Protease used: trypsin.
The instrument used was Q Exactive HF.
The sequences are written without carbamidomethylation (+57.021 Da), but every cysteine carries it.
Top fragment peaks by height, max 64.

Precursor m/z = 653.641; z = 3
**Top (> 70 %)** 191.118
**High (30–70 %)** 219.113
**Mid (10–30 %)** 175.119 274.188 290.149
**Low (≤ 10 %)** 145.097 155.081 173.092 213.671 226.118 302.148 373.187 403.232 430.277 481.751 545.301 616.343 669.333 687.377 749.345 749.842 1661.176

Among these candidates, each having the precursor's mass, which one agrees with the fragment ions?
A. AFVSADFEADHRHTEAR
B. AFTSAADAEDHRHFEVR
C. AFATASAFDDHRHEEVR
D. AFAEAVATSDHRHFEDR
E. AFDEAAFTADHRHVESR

C: AFATASAFDDHRHEEVR. Matching b and y ions: 2 for A, 4 for B, 8 for C, 3 for D and 2 for E.

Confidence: 99%
Explained peaks:
y1	175.119
y2	274.188
y3	403.232
y5	669.333
y7++	481.751
y12++	749.345
b2	219.113
b3	290.149
b4-H2O	373.187
a2	191.118
AT-CO internal	145.097
AT-H2O internal	155.081
AT internal	173.092
y12++ 13C	749.842
Likely also present: AGLEGSKEDKGAEAADAALR (3+), giving y4 430.277, y5 545.301, y6 616.343, y7 687.377